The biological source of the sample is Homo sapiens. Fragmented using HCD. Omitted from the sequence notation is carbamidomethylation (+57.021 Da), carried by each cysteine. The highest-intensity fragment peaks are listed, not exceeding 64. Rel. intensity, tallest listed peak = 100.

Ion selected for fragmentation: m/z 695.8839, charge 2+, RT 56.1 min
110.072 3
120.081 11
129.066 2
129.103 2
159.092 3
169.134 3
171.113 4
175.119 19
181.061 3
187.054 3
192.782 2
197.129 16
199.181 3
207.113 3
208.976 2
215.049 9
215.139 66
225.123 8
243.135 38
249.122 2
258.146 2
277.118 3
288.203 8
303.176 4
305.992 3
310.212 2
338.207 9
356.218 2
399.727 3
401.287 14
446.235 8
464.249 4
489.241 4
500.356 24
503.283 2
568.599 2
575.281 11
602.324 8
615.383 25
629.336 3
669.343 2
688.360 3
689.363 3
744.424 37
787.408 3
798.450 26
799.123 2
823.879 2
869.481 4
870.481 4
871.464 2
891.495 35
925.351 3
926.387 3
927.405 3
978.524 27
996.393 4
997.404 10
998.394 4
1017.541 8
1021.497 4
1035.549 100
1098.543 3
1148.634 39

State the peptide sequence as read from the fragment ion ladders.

The precursor at m/z 695.8839 with charge 2+ has a neutral mass of 1389.753 Da.

The y series is read from the C-terminus and starts from water plus a proton (19.018):
y1 175.119: +156.101 = R
y2 288.203: +113.084 = L/I
y3 401.287: +113.084 = L/I
y4 500.356: +99.069 = V
y5 615.383: +115.027 = D
y6 744.424: +129.041 = E
y7 891.495: +147.071 = F
y8 978.524: +87.029 = S
y9 1035.549: +57.025 = G
y10 1148.634: +113.085 = L/I
Step from the final y ion to the whole peptide (MH+): 242.13 = possibly E + L/I, or K + N

Take a proton (1.007) as the start and read the b series from the N-terminus:
b2 243.135: +242.128 = possibly E + L/I, or K + N
b3 356.218: +113.083 = L/I

These singly charged ions give only part of the sequence: [242.128]LGSFEDVLLR. Read L as L or I.

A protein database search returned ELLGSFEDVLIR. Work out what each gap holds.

242.128: EL, 242.127 by calculation
Whole peptide: calculated 1389.750 Da, measured 1389.753.

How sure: near certain
Annotation:
120.081	Imm-F
171.113	int. LG
175.119	y1
215.139	a2
225.123	b2-H2O
243.135	b2
249.122	int. FE-CO
258.146	int. LGS
277.118	int. FE
288.203	y2
338.207	b3-H2O
356.218	b3
401.287	y3
500.356	y4
615.383	y5
629.336	b6-H2O
744.424	y6
891.495	y7
978.524	y8
1017.541	y9-H2O
1035.549	y9
1148.634	y10